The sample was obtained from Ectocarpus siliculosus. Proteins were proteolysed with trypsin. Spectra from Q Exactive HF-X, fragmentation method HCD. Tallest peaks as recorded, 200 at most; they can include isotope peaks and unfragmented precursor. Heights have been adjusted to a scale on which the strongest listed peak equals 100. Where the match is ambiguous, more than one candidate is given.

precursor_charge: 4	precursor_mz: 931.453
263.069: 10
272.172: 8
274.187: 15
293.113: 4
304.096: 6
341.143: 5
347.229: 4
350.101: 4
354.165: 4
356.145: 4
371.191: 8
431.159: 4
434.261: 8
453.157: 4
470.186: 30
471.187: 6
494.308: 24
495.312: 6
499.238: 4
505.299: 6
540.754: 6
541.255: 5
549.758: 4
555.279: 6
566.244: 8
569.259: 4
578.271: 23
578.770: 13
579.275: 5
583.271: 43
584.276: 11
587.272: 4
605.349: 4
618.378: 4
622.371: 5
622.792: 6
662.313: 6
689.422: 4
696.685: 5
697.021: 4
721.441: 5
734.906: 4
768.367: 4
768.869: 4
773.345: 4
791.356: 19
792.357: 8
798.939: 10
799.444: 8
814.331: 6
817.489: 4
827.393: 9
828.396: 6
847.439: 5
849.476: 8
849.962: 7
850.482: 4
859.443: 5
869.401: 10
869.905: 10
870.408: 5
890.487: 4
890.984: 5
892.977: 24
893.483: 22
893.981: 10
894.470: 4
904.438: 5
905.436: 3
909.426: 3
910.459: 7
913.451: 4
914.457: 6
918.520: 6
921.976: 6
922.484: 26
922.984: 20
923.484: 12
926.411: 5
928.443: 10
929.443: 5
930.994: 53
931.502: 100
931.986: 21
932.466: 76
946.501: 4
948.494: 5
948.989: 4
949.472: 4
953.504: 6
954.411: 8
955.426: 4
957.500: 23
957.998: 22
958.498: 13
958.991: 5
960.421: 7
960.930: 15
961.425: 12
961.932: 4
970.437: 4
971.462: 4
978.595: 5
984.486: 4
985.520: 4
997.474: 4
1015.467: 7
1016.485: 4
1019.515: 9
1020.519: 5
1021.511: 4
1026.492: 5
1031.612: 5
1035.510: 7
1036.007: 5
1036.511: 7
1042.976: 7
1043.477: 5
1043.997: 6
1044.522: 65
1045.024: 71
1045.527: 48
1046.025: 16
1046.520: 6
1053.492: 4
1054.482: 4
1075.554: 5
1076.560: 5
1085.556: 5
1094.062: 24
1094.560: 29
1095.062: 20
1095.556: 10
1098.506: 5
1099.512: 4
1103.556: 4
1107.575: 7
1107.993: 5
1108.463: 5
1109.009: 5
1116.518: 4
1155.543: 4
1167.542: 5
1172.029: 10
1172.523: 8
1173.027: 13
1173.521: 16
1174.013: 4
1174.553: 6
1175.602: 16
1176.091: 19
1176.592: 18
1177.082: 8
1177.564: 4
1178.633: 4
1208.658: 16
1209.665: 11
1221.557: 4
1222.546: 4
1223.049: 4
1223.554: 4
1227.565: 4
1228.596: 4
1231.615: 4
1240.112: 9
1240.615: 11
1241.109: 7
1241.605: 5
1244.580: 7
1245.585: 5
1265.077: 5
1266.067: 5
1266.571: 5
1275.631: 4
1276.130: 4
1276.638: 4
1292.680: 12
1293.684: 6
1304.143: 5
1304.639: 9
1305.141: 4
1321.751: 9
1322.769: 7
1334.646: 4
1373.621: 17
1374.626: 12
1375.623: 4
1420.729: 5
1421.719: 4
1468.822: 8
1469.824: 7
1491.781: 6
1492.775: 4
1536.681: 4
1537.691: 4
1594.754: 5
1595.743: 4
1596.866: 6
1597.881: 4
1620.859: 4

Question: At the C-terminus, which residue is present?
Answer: K = lysine.

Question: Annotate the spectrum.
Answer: 494.308 (y4), 622.371 (y5), 721.441 (y6), 1208.658 (y10), 1321.751 (y11), 1468.822 (y12), 734.906 (y12++), 1596.866 (y14), 798.939 (y14++), 849.476 (y15++), 892.977 (y16++), 957.500 (y17++), 1044.522 (y18++), 696.685 (y18+++), 1094.062 (y19++), 1175.602 (y20++), 1240.112 (y21++), 1275.631 (y22++), 1304.143 (y23++), 341.143 (b3), 470.186 (b4), 583.271 (b5), 827.393 (b7), 928.443 (b8), 1015.467 (b9), 1116.518 (b10), 1244.580 (b12), 1373.621 (b13), 1536.681 (b14), 605.349 (y5-NH3), 948.494 (y17-H2O++), 1035.510 (y18-H2O++), 1085.556 (y19-NH3++), 1231.615 (y21-NH3++), 453.157 (b4-NH3), 566.244 (b5-NH3), 662.313 (b6-H2O), 997.474 (b9-H2O), 1098.506 (b10-H2O), 1155.543 (b11-H2O), 1227.565 (b12-NH3), 555.279 (a5), 1241.605 (prec+++), 293.113 (internal EY), 304.096 (internal C[+71.0371]E), 356.145 (internal PEE), 471.187 (b4 iso1), 495.312 (y4 iso1), 584.276 (b5 iso1), 697.021 (y18+++ iso1), 799.444 (y14++ iso1), 828.396 (b7 iso1), 893.483 (y16++ iso1), 893.981 (y16++ iso2), 929.443 (b8 iso1), 948.989 (y17-H2O++ iso1), 957.998 (y17++ iso1), 958.498 (y17++ iso2), 1036.007 (y18-H2O++ iso1), 1036.511 (y18-H2O++ iso2), 1045.024 (y18++ iso1), 1045.527 (y18++ iso2), 1046.025 (y18++ iso3), 1094.560 (y19++ iso1), 1095.062 (y19++ iso2), 1095.556 (y19++ iso3), 1099.512 (b10-H2O iso1), 1209.665 (y10 iso1), 1240.615 (y21++ iso1), 1241.109 (y21++ iso2), 1245.585 (b12 iso1), 1276.130 (y22++ iso1), 1276.638 (y22++ iso2), 1304.639 (y23++ iso1), 1305.141 (y23++ iso2), 1374.626 (b13 iso1), 1375.623 (b13 iso2), 1469.824 (y12 iso1), 1537.691 (b14 iso1), 1597.881 (y14 iso1)

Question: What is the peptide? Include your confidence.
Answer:
- NPEEIPFTSTGAEYVC[+71.0371]ESTGAFLTEEKVQPHLK (very likely, 90%)

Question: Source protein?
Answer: Glyceraldehyde-3-phosphate dehydrogenase (GAP, D7FSU9), residues 122 to 154.

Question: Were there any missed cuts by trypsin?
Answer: 1, namely after K27.